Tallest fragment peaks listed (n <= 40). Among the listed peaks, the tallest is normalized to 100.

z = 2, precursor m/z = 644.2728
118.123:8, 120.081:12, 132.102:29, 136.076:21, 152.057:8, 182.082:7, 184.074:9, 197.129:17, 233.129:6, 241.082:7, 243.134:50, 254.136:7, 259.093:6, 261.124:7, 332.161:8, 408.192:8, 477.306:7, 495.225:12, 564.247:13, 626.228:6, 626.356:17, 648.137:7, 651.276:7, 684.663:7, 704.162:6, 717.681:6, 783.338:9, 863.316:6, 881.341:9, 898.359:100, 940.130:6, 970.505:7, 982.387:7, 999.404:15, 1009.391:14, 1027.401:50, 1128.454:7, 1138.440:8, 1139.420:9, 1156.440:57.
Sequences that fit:
1. YPFSSSNDEEL (75%)
2. PYFSSSNDEEL (20%)
Fragment annotation, assuming the first:
120.081	immonium F
132.102	y1
136.076	immonium Y
233.129	a2
241.082	int EE-H2O
243.134	y2-H2O
259.093	int EE
261.124	b2
332.161	int PFS
408.192	b3
495.225	b4
564.247	b5-H2O
651.276	b6-H2O
783.338	b7
898.359	b8
999.404	a9
1009.391	b9-H2O
1027.401	b9
1128.454	a10
1138.440	b10-H2O
1139.420	b10-NH3
1156.440	b10

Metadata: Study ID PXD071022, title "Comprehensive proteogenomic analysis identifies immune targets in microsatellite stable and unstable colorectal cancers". Sample species: Homo sapiens. Experimental condition: material: primary tumor tissue (rectum); clinical group: rectum adenocarcinoma; extract: HLA class I peptides (W6/32 immunoprecipitation). No protease digestion was performed before the peptides were measured. Instrument used: Orbitrap Ascend.